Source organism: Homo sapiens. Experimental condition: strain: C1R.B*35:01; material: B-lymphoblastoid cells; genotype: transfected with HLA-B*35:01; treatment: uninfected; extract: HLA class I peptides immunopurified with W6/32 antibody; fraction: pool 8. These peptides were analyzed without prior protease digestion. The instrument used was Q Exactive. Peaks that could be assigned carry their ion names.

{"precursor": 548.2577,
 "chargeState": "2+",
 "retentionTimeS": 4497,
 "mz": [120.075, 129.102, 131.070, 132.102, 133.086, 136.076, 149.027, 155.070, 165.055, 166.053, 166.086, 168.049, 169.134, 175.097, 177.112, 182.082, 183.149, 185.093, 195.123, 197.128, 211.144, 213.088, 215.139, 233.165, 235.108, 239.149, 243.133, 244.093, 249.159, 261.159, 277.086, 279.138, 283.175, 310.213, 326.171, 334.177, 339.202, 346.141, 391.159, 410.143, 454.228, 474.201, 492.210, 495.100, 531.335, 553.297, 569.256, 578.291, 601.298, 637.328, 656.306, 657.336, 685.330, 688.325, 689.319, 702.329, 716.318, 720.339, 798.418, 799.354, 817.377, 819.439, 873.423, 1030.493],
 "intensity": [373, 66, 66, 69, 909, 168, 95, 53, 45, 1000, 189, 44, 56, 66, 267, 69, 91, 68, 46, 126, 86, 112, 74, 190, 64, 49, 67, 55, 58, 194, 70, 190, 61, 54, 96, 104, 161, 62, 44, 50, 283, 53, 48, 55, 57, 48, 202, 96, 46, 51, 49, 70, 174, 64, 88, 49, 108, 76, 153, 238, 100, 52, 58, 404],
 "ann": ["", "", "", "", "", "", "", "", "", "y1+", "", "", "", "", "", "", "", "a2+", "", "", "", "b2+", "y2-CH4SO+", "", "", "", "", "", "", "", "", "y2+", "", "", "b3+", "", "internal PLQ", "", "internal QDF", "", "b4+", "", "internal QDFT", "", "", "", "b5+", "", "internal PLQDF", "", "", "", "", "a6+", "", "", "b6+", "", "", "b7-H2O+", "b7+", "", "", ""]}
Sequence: DPLQDFTLM(+15.99)
Confidence in the match: high, 99%
Monoisotopic mass: 1094.4954 Da; Matched intensity: 34%; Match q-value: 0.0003; Species: Homo sapiens; Measured neutral mass: 1094.501 Da